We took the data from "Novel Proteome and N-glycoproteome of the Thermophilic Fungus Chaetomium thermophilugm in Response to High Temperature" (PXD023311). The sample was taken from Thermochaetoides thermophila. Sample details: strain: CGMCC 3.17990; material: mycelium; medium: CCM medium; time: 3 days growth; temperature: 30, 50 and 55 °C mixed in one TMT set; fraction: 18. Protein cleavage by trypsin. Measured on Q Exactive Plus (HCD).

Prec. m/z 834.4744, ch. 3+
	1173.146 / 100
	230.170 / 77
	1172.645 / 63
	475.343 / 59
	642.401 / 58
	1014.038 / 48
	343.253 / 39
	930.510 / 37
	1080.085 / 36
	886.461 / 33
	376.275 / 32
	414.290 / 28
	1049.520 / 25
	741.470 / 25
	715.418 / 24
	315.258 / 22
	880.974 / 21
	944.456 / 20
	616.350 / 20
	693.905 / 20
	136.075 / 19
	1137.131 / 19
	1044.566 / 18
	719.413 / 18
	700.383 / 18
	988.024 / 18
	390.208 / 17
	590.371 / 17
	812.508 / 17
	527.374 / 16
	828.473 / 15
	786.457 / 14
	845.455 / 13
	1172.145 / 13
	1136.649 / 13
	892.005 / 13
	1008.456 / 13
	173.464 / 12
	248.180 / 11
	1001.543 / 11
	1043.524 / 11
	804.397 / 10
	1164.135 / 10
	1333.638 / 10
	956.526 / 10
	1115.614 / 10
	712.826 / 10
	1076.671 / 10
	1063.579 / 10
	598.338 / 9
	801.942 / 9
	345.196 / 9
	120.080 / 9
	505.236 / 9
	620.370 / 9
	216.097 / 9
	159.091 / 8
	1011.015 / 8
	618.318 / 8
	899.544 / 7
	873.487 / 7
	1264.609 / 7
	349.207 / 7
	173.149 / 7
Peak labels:
imm F 120.080
imm Y 136.075
tag ion 230.170
a1 315.258
b1 343.253
y1 376.275
b2 414.290
y2 475.343
b3 527.374
y3 590.371
y6++ 620.370
b4 642.401
y7++ 693.905
y4 719.413
b5 741.470
y9++ 801.942
b6 812.508
precursor-H2O+++ 828.473
y10++ 845.455
y11++ 880.974
b12++ 892.005
b7 899.544
y12++ 930.510
b13++ 956.526
y13++ 988.024
b14++ 1014.038
y14++ 1044.566
b15++ 1063.579
y5 1076.671
y15++ 1080.085
b9 1115.614
Match: [+229.1629]-IALDVASSEFYK[+229.1629]EDVK[+229.1629] 99%
Chemical formula: C106[13C]12H188N21[15N]3O34 | Cleavages seen: 14 of 15 | Species: Chaetomium thermophilum | Observed mass: 2500.401 Da | Residues the ladder does not order: S8-E9